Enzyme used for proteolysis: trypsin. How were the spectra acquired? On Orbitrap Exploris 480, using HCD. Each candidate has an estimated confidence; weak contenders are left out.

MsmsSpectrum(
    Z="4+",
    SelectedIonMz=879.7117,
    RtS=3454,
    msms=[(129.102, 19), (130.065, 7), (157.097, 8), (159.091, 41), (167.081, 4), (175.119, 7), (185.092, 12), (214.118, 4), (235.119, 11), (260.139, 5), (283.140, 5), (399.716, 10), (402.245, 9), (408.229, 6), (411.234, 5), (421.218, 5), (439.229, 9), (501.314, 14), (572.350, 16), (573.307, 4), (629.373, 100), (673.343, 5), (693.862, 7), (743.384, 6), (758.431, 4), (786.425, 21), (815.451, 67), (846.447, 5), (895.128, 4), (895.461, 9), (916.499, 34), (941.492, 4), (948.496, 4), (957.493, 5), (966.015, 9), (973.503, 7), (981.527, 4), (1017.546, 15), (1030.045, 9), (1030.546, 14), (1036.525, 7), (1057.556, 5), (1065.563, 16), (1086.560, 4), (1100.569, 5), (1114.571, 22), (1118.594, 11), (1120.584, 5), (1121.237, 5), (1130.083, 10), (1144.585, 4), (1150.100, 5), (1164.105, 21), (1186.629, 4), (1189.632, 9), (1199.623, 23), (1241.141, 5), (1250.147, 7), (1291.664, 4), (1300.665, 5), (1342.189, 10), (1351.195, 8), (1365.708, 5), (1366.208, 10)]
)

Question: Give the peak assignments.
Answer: 129.10 = a2, 157.10 = b2, 159.09 = W immonium, 175.12 = y1, 214.12 = b3, 235.12 = internal PH, 283.14 = internal PNA, 399.72 = y7-NH3++, 402.25 = y3, 408.23 = y7++, 411.23 = a6, 421.22 = b6-H2O, 439.23 = b6, 501.31 = y4, 572.35 = y5, 629.37 = y6, 673.34 = b8, 693.86 = b14++, 743.38 = b22+++, 758.43 = a9, 786.43 = b9, 815.45 = y7, 895.46 = b18++, 916.50 = y8, 948.50 = y26+++, 957.49 = y18-NH3++, 966.02 = y18++, 973.50 = b19++, 1017.55 = y9, 1030.05 = y19++, 1030.55 = b11, 1065.56 = y20++, 1114.57 = b22++, 1118.59 = y10, 1120.58 = y32+++, 1130.08 = y21++, 1144.59 = b12, 1164.11 = b23++, 1186.63 = y22++, 1189.63 = y11, 1199.62 = b24++, 1241.14 = b25-H2O++, 1250.15 = b25++, 1291.66 = b26-H2O++, 1300.67 = b26++, 1342.19 = b27-H2O++, 1351.20 = b27++, 1365.71 = y25++, 1366.21 = y25++ isotope

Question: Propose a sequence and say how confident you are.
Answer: GVGPGAPHLPFNLEAQGFRPNAVATTTWGAVNLR - 99%

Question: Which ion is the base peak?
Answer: The identity of the m/z 629.373 peak is y6: the last 6 residues (GAVNLR), charge 1+.